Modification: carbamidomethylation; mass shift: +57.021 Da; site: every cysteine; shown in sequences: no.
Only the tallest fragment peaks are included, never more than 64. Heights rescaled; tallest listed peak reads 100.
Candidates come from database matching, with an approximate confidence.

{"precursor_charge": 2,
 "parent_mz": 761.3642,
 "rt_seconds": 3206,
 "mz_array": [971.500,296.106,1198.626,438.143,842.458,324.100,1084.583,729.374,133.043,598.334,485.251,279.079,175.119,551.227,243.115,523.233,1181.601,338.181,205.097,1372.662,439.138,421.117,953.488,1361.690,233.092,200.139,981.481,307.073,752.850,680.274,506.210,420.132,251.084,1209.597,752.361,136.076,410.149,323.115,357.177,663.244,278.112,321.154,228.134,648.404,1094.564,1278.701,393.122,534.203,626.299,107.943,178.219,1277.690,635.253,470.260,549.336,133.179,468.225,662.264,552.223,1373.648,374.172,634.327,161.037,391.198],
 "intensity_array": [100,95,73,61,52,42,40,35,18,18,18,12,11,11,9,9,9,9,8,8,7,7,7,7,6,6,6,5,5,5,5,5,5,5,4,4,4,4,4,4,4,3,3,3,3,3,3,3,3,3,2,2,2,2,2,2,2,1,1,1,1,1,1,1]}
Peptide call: CYNIELMLFYR 0.99
Calculated mass: 1520.7156 Da | Precursor mass error: -1.1 ppm | Intensity explained: 86% | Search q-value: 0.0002
Peak identities:
175.119,y1 +R
338.181,y2 +Y
485.251,y3 +F
598.334,y4 +L
729.374,y5 +M
842.458,y6 +L
971.500,y7 +E
1084.583,y8 +I
1198.626,y9 +N
1361.690,y10 +Y
324.100,b2 +CY
438.143,b3 +N
551.227,b4 +I
680.274,b5 +E
321.154,y2-NH3
468.225,y3-NH3
953.488,y7-H2O
1181.601,y9-NH3
420.132,b3-H2O
421.117,b3-NH3
534.203,b4-NH3
662.264,b5-H2O
663.244,b5-NH3
133.043,a1
296.106,a2
410.149,a3
523.233,a4
752.361,precursor-H2O++
752.850,precursor-NH3++
200.139,int. NI-CO
228.134,int. NI
278.112,int. YN
357.177,int. NIE
374.172,int. ELM
391.198,int. YNI
470.260,int. NIEL
136.076,imm. Y
552.223,b4 isotope

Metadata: The instrument in this experiment was Orbitrap Fusion ETD; ions were fragmented by HCD. Source: synthetic peptides.